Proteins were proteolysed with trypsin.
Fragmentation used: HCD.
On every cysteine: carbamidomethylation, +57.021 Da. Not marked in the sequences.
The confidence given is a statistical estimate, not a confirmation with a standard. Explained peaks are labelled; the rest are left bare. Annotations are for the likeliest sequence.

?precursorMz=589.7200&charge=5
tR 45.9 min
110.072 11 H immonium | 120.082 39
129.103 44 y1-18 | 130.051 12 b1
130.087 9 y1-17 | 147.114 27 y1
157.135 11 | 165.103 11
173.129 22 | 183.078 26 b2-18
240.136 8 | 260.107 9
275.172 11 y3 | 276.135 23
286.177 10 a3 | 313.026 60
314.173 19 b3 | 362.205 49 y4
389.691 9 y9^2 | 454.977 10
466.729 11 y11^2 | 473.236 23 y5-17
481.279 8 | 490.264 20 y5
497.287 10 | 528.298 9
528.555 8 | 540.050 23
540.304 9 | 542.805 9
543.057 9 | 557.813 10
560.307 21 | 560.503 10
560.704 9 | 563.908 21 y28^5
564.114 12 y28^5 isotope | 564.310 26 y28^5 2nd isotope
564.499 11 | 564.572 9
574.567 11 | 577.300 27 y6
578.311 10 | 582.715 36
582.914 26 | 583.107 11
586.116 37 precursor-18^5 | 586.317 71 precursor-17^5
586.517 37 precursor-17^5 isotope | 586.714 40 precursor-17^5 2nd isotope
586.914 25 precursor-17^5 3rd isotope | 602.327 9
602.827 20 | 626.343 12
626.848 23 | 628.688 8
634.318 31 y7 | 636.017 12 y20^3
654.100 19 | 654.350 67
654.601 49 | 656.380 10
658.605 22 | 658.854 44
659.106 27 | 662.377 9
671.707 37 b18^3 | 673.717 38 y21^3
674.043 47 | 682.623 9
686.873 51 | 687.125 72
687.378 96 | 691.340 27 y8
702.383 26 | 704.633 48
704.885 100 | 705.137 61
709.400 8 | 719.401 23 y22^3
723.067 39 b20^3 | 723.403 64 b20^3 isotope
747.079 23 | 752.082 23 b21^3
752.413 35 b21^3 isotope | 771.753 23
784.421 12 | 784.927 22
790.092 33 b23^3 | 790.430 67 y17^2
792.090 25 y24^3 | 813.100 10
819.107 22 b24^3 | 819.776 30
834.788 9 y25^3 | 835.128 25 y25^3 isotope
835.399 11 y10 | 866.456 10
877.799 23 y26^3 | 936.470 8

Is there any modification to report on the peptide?
Yes, the peptide bears acetylation on the N-terminus.

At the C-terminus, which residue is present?
Residue: lysine (K).

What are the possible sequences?
(ac)-SALEKSMHLGRLPSRPPLPGSGGSQSGAK
Match confidence: high